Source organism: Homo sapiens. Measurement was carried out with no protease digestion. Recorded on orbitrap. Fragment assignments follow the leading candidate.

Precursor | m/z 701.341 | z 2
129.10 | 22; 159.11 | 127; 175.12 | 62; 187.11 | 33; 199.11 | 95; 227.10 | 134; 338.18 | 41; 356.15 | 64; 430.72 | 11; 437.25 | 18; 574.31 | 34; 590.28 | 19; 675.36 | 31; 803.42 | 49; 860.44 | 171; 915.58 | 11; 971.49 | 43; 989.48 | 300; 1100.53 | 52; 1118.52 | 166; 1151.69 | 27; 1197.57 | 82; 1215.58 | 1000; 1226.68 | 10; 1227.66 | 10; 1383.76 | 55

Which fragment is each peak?
y1 +R 175.12
y2 +Y 338.18
y3 +V 437.25
y4 +H 574.31
y5 +T 675.36
y7 +GA 803.42
y8 +G 860.44
y8++ 430.72
y9 +E 989.48
y10 +E 1118.52
y11 +P 1215.58
b2 +SV 187.11
y11-H2O 1197.57
a2 159.11
int PE-CO 199.11
int PE 227.10
int PEE 356.15

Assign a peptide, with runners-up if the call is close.
- SVPEEGGATHVYR 0.99